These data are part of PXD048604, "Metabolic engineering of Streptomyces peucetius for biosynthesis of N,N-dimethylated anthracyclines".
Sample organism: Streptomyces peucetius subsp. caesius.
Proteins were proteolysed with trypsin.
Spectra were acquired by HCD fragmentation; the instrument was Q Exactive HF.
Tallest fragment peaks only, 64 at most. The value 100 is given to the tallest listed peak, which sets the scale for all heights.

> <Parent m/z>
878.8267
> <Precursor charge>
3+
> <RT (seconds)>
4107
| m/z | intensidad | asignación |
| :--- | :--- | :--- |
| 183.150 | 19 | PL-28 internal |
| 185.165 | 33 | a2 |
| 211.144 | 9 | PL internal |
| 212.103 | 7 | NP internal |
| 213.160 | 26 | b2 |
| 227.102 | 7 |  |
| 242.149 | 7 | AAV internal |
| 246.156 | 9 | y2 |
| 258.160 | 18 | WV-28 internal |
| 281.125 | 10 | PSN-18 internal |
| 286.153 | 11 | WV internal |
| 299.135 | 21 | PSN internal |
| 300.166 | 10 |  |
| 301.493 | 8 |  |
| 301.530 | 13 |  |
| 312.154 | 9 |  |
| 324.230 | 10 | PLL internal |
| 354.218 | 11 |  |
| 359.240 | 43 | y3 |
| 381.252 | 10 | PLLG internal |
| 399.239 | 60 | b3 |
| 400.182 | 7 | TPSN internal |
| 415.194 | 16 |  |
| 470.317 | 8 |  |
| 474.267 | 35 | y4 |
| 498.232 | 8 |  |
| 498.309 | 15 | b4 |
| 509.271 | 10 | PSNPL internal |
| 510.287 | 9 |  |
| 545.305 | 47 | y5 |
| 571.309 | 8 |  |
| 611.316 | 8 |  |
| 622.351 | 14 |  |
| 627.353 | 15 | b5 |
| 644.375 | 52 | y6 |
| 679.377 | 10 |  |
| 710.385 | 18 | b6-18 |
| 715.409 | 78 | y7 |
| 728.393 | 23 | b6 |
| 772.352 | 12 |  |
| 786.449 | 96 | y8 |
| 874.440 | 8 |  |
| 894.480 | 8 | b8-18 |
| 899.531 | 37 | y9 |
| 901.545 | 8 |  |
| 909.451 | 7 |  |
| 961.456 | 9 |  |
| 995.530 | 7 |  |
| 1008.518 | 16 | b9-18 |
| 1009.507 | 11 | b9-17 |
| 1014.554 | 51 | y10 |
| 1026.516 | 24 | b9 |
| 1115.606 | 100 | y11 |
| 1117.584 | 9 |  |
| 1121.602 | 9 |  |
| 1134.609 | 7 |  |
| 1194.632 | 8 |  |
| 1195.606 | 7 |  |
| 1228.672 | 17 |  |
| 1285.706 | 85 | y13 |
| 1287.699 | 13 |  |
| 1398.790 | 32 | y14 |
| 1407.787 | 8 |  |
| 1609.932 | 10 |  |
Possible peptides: {"VIWVETPSNPLLGITDIAAVADIAR": 0.99}
Precursor error: +5.8 ppm
Matched intensity: 79%
Bonds covered: 18 of 24
Species: Streptomyces peucetius
Precursor neutral mass: 2633.458 Da
Order taken from the database: V1-I2, P7-N9, P10-L11, G13-I14, A24-R25